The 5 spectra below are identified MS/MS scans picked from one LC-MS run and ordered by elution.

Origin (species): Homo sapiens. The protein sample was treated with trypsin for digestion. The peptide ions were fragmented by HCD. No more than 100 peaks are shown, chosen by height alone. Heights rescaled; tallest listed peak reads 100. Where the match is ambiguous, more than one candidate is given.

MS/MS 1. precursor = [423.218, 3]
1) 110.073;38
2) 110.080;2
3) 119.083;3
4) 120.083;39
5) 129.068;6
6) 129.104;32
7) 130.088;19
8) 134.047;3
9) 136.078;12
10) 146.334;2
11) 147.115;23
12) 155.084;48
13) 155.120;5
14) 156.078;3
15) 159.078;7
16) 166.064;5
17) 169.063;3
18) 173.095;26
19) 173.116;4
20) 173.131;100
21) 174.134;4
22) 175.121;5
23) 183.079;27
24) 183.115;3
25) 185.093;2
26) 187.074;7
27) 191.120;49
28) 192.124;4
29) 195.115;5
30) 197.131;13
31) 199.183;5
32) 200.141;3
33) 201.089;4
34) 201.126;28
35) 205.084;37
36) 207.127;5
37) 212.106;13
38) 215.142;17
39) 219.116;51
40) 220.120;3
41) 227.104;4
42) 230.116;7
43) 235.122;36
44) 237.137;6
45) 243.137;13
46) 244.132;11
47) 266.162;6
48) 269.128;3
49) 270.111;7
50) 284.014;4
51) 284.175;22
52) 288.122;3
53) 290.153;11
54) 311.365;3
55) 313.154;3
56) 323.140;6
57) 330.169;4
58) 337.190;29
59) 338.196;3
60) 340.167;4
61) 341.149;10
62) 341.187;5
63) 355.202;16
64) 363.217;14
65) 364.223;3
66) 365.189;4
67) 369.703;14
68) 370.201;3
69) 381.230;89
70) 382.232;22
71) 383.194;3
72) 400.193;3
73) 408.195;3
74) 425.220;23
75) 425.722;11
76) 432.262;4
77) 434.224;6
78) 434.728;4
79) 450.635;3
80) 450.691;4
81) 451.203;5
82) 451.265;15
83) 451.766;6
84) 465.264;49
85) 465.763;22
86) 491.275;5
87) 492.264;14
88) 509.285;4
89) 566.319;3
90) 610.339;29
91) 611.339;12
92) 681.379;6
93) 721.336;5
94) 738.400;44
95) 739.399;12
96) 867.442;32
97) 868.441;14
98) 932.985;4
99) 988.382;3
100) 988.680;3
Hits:
  Q[Deamidated]ASLEGATQPHK (0.99)
Modifications: deamidation on Q1; Measured neutral mass: 1266.632 Da
Ion assignments: y1 (147.115), y2 (284.175), y3 (381.230), y3^2+ (191.120), y4 (509.285), y5 (610.339), y6 (681.379), y6^2+ (341.187), y7 (738.400), y7^2+ (369.703), y8 (867.442), y8^2+ (434.224), b2 (201.089), b3 (288.122), y1-H2O (129.104), y1-NH3 (130.088), y2-H2O (266.162), y3-H2O (363.217), y4-H2O (491.275), y4-NH3 (492.264), y8-H2O^2+ (425.220), b2-H2O (183.079), b3-H2O (270.111), b4-H2O (383.194), a2 (173.095), int. GAT-H2O (212.106), int. GAT (230.116), int. SLE (330.169), imm(H) (110.073), y3-H2O isotope (364.223), y3 isotope (382.232), y8-H2O^2+ isotope (425.722), y8^2+ isotope (434.728), y5 isotope (611.339), y7 isotope (739.399), y8 isotope (868.441)

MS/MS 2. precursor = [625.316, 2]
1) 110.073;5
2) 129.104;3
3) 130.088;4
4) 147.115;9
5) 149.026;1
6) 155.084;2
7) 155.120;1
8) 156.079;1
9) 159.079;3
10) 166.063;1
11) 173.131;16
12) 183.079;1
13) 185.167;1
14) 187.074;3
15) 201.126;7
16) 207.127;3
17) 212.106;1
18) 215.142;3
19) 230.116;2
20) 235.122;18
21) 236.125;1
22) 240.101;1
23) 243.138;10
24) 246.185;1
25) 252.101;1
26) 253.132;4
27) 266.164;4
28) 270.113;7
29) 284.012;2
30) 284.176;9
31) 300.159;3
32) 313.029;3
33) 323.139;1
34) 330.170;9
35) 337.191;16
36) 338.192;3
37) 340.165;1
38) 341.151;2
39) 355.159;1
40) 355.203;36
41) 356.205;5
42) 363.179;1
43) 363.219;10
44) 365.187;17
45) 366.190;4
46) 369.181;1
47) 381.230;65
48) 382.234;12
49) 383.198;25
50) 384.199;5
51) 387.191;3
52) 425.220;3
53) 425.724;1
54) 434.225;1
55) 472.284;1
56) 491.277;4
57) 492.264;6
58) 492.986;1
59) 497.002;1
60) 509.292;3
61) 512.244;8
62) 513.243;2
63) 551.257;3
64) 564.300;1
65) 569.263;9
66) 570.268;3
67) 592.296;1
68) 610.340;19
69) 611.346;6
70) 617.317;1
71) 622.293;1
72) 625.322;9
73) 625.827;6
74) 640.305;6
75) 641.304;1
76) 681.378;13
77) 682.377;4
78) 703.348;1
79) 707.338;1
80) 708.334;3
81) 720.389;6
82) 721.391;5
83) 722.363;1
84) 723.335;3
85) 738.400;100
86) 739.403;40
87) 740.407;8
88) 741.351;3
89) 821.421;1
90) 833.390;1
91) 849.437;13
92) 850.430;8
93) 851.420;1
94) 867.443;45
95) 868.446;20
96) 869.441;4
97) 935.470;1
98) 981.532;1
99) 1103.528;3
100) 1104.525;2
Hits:
  [Gln->pyro-Glu]-QASLEGATQPHK (0.99)
Modifications: cyclisation to pyroglutamate on the N-terminus; Measured neutral mass: 1248.617 Da
Ion assignments: y1 (147.115), y2 (284.176), y3 (381.230), y4 (509.292), y5 (610.340), y6 (681.378), y7 (738.400), y8 (867.443), y8^2+ (434.225), b2 (183.079), b3 (270.113), b4 (383.198), b5 (512.244), b6 (569.263), b7 (640.305), b8 (741.351), b11 (1103.528), y1-H2O (129.104), y1-NH3 (130.088), y2-H2O (266.164), y3-H2O (363.219), y4-H2O (491.277), y4-NH3 (492.264), y7-H2O (720.389), y8-H2O (849.437), y8-H2O^2+ (425.220), b3-H2O (252.101), b4-H2O (365.187), b6-H2O (551.257), b7-H2O (622.293), b8-H2O (723.335), a2 (155.084), a4 (355.203), parent^2+ (625.322), int. AS (159.079), int. SL-CO (173.131), int. EG (187.074), int. SL (201.126), int. PH-CO (207.127), int. TQ-H2O (212.106), int. LE-CO (215.142), int. TQ (230.116), int. PH (235.122), int. LE (243.138), int. LEG (300.159), int. SLE (330.170), int. SLEG (387.191), imm(H) (110.073), int. PH isotope (236.125), a4 isotope (356.205), b4-H2O isotope (366.190), y3 isotope (382.234), b4 isotope (384.199), y8-H2O^2+ isotope (425.724), b5 isotope (513.243), b6 isotope (570.268), y5 isotope (611.346), parent^2+ isotope (625.827), b7 isotope (641.304), y6 isotope (682.377), y7-H2O isotope (721.391), y7 isotope (739.403), y7 2nd isotope (740.407), y8 isotope (868.446), b11 isotope (1104.525)

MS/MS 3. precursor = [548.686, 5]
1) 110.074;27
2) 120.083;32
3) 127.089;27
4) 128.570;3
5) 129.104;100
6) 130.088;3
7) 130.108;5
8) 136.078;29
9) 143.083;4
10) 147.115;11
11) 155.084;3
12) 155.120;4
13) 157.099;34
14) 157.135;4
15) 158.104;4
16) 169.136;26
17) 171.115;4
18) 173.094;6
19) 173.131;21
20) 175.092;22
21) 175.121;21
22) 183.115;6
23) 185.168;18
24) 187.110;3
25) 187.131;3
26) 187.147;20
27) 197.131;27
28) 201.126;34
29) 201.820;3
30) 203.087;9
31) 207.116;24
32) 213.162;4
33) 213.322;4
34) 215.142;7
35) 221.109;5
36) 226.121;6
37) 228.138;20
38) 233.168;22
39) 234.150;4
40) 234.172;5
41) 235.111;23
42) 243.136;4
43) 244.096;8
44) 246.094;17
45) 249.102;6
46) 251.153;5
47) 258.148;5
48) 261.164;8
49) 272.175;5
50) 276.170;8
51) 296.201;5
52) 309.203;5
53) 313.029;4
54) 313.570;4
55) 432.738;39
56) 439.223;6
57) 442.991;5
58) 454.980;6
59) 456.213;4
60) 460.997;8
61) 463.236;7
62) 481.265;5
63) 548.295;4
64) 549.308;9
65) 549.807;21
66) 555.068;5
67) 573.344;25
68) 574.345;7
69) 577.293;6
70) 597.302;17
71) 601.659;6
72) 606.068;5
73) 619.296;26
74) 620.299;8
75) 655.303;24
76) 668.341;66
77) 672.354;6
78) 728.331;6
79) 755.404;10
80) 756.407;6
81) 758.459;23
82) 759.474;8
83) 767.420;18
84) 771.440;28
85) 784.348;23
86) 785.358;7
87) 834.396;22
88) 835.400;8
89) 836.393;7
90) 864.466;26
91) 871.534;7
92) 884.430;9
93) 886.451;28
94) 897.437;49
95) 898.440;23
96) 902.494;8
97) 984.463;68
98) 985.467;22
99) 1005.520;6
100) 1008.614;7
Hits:
  [Carbamyl]-M[Oxidation]DPELEKKLKENKISLESEYEK (0.90)
Modifications: carbamylation on the N-terminus and oxidation on M1; Measured neutral mass: 2738.394 Da
Ion assignments: y1 (147.115), y3 (439.223), y5 (655.303), y6 (784.348), y7 (897.437), y8 (984.463), y1-H2O (129.104), y1-NH3 (130.088), y2-H2O (258.148), imm(Y) (136.078), y1-H2O isotope (130.108), y7 isotope (898.440), y8 isotope (985.467)

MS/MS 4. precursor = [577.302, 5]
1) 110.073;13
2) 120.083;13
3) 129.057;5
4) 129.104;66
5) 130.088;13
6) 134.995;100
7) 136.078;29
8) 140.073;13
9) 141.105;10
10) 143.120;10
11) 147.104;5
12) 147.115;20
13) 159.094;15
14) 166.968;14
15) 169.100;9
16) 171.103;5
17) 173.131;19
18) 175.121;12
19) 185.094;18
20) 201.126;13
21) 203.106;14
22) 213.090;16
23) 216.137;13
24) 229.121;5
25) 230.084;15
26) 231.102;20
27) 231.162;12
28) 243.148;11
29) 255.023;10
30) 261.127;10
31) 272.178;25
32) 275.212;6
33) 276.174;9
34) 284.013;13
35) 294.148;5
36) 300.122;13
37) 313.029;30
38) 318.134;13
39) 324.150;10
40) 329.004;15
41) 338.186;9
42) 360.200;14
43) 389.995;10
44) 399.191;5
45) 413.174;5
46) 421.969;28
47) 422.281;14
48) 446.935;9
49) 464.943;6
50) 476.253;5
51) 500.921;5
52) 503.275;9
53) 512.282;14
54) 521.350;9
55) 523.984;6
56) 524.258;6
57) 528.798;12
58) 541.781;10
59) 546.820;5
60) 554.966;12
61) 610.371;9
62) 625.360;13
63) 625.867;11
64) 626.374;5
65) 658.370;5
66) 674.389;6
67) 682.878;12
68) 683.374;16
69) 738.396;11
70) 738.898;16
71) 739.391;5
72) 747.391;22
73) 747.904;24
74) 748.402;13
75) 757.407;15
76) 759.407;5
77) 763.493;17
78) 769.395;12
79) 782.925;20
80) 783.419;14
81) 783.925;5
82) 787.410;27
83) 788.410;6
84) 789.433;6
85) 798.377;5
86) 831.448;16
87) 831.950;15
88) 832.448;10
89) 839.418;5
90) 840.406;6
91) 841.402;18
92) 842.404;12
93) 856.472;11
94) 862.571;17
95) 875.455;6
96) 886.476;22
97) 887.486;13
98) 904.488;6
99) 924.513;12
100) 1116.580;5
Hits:
  ETVSKPYVTESPAEDSNWVNKVFKK (0.98)
Modifications: none; Measured neutral mass: 2881.474 Da
Ion assignments: y1 (147.115), y2 (275.212), y3 (422.281), y4 (521.350), y6 (763.493), y7 (862.571), y10^2+ (625.360), y11^2+ (682.878), y12^2+ (747.391), y13^2+ (782.925), y14^2+ (831.448), b2 (231.102), b8 (904.488), b9^2+ (503.275), y1-H2O (129.104), y1-NH3 (130.088), y12-H2O^2+ (738.396), b2-H2O (213.090), b4-H2O (399.191), b7-H2O (787.410), b8-H2O (886.476), b10-H2O (1116.580), a2 (203.106), int. TES-H2O (300.122), int. TES (318.134), int. PAED (413.174), int. SKPY (476.253), imm(F) (120.083), imm(Y) (136.078), imm(W) (159.094), y10^2+ isotope (625.867), y10^2+ 2nd isotope (626.374), y11^2+ isotope (683.374), y12-H2O^2+ isotope (738.898), y13^2+ isotope (783.419), y13^2+ 2nd isotope (783.925), b7-H2O isotope (788.410), y14^2+ isotope (831.950), y14^2+ 2nd isotope (832.448), b8-H2O isotope (887.486)

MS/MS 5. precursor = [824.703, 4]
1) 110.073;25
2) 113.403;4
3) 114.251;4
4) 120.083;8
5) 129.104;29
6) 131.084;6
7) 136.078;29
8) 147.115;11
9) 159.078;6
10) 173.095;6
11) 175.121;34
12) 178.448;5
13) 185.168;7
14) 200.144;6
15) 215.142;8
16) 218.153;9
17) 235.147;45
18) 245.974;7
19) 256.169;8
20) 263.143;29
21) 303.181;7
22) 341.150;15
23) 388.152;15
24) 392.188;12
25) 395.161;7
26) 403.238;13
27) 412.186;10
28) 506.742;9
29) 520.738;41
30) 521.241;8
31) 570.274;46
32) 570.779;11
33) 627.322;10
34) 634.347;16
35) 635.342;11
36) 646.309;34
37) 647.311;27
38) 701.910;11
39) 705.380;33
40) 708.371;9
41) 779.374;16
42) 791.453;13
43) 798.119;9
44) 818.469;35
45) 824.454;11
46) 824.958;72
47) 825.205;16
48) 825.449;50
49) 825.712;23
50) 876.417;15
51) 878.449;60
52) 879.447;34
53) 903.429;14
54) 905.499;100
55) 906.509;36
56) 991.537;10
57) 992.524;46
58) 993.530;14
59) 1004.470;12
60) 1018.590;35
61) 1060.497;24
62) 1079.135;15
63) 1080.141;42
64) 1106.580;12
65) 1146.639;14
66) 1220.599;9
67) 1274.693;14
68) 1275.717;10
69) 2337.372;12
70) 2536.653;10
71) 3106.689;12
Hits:
  GTNDMKQQHVIETLIGKKQQISLATQMVR (0.90)
Modifications: none; Measured neutral mass: 3294.783 Da
Ion assignments: y1 (175.121), y5 (634.347), y6 (705.380), y7 (818.469), y8 (905.499), y9 (1018.590), y10 (1146.639), y11 (1274.693), y12^2+ (701.910), y19^2+ (1079.135), b2 (159.078), b4 (388.152), b9^2+ (520.738), b10^2+ (570.274), a2 (131.084), imm(H) (110.073), b9^2+ isotope (521.241), b10^2+ isotope (570.779), y8 isotope (906.509)